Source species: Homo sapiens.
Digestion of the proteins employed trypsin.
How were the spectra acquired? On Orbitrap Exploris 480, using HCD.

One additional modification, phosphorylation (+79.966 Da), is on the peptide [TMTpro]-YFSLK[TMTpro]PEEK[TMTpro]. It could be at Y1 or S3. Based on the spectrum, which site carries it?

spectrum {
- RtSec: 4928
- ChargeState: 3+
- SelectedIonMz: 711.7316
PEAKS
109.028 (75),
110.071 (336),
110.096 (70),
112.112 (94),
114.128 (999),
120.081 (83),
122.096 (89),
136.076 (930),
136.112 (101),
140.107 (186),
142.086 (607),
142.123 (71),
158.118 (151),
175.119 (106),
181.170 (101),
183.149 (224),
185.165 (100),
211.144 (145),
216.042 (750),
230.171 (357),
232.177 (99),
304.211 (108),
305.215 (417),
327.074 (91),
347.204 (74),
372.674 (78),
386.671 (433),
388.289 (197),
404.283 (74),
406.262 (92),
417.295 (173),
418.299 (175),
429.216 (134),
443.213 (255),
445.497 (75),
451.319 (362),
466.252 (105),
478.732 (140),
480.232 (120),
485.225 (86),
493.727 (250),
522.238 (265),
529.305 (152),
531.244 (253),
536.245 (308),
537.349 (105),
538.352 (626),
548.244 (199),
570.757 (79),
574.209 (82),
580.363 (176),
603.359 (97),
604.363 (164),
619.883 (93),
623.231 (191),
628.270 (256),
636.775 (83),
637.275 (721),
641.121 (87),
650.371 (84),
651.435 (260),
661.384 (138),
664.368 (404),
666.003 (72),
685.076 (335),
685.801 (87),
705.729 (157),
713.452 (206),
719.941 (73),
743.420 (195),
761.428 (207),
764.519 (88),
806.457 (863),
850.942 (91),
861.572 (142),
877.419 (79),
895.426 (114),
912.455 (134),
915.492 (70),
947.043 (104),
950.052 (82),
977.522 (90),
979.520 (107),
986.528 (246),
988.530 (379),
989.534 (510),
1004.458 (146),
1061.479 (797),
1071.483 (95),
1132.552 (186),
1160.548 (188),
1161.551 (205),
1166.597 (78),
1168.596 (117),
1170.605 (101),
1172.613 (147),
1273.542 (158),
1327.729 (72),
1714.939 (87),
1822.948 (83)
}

Judged by b1 at 548.244 and y7^2 at 719.941, the fit is to Y1 and not to S3. Site: Y1. Peptide: [TMTpro]-Y[Phospho]FSLK[TMTpro]PEEK[TMTpro].

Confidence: 0.99
Ion assignments: 451.319 [y1] | 580.363 [y2] | 806.457 [y4] | 619.883 [y5^2] | 719.941 [y7^2] | 548.244 [b1] | 895.426 [b4] | 1327.729 [b5] | 664.368 [b5^2] | 877.419 [b4-H2O] | 705.729 [parent-H2O^3] | 120.081 [immonium F] | 136.076 [immonium Y] | 216.042 [immonium Y(ph)] | 305.215 [tag ion]